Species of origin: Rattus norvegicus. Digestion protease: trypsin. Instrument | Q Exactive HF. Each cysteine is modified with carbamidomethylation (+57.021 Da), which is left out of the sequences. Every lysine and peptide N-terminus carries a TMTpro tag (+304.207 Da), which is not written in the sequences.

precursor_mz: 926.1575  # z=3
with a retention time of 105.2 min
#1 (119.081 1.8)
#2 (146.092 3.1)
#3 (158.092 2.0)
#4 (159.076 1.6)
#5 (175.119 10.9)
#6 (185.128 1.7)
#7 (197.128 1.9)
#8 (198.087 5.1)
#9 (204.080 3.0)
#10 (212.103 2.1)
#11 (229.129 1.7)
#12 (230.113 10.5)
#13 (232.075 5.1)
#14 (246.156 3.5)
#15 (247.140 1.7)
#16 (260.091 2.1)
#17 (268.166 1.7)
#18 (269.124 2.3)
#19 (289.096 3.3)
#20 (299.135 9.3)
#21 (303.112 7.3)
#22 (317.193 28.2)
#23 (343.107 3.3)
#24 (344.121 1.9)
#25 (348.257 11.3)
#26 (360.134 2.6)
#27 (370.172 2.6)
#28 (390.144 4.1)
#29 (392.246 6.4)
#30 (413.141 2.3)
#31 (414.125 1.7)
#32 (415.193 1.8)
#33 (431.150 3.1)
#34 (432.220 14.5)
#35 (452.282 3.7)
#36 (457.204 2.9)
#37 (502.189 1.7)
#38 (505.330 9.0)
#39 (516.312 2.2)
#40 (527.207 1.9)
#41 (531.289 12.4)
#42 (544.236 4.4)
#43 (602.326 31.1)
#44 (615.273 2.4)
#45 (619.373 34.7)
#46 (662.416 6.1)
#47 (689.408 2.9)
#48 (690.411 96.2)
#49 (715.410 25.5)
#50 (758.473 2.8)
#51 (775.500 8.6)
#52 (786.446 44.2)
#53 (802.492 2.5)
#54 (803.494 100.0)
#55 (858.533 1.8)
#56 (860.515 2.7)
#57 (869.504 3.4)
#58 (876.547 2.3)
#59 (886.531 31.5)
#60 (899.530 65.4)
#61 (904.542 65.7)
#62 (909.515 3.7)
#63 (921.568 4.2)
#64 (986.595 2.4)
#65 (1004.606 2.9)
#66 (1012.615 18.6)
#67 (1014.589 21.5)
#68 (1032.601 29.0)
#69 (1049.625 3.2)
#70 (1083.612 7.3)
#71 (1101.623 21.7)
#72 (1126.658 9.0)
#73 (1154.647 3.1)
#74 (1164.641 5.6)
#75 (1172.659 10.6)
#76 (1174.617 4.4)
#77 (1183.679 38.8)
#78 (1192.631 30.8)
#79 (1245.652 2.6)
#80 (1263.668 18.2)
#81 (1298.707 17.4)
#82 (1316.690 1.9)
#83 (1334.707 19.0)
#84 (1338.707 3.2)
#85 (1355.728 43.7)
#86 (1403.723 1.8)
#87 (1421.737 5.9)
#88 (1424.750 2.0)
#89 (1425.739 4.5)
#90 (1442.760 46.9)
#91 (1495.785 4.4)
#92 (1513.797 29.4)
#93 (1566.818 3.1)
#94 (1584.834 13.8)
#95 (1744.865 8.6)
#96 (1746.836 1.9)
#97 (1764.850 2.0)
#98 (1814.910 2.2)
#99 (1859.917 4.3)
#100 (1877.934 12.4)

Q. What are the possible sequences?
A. SLNALTQCAASGDGNILALAVDAAR
Estimated confidence: 99%
Other candidates: none found

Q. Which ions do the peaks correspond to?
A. 158.092: y1-NH3, 159.076: int(AS), 175.119: y1, 185.128: int(AL), 204.080: int(CA-CO), 212.103: int(TQ-H2O), 229.129: y2-NH3, 230.113: int(TQ), 232.075: int(CA), 246.156: y2, 289.096: int(QC), 303.112: int(CAA), 317.193: y3, 344.121: int(GDGN), 360.134: int(QCA), 390.144: int(TQC), 392.246: b1, 415.193: y4-NH3, 432.220: y4, 505.330: b2, 531.289: y5, 602.326: y6, 619.373: b3, 662.416: a4, 690.411: b4, 715.410: y7, 775.500: a5, 786.446: y8, 803.494: b5, 876.547: a6, 886.531: b6-H2O, 899.530: y9, 904.542: b6, 1004.606: a7, 1012.615: y10, 1014.589: b7-H2O, 1032.601: b7, 1126.658: y11, 1164.641: a8, 1174.617: b8-H2O, 1183.679: y12, 1192.631: b8, 1245.652: b9-H2O, 1263.668: b9, 1298.707: y13, 1316.690: b10-H2O, 1334.707: b10, 1338.707: y14-NH3, 1355.728: y14, 1403.723: b11-H2O, 1421.737: b11, 1424.750: y15-H2O, 1425.739: y15-NH3, 1442.760: y15, 1495.785: y16-H2O, 1513.797: y16, 1566.818: y17-H2O, 1584.834: y17, 1744.865: y18, 1746.836: b15-H2O, 1764.850: b15, 1859.917: b16-H2O, 1877.934: b16

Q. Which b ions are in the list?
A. b1, b2, b3, b4, b5, b6, b7, b8, b9, b10, b11, b15 and b16.

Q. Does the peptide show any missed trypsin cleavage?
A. No site was missed.

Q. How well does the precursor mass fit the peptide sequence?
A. From the calculated m/z, 926.1576, an error of -0.1 ppm follows.

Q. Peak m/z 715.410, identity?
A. You are looking at y7 at m/z 715.410, which corresponds to the last 7 residues (LAVDAAR), charge 1+.